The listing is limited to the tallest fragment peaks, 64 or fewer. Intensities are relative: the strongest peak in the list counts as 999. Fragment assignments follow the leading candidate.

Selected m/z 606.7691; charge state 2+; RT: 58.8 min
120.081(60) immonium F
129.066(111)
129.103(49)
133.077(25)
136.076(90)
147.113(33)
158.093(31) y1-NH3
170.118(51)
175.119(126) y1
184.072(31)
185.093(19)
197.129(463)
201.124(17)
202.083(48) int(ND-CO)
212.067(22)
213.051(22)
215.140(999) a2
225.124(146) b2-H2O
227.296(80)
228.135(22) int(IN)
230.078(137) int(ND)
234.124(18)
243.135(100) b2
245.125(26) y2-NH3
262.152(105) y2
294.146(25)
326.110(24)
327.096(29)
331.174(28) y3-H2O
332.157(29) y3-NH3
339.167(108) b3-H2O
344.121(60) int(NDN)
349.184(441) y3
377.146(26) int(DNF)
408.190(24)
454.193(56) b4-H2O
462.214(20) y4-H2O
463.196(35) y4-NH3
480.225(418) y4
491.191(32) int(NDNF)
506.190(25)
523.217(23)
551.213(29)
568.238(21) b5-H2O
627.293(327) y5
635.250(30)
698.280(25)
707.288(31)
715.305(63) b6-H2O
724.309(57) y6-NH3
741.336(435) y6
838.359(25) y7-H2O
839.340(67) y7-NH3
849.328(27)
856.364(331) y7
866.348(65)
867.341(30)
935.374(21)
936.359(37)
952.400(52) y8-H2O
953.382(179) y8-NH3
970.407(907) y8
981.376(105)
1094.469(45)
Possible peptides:
1. EINDNFMSSR: 99%
Chemical formula: C49H77N15O19S
Precursor mass error: -0.4 ppm
Cleavages seen: 8 of 9
Measured neutral mass: 1211.524 Da

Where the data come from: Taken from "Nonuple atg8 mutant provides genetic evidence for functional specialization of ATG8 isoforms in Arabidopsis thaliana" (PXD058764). Organism(s): Arabidopsis thaliana. Sample details: strain: Col-0; material: seedlings, 7-day-old; extract: streptavidin pull-down of biotinylated proteins, on-bead trypsin digest. The protein sample was treated with trypsin for digestion. Fragmentation: HCD; instrument: Orbitrap Exploris 480.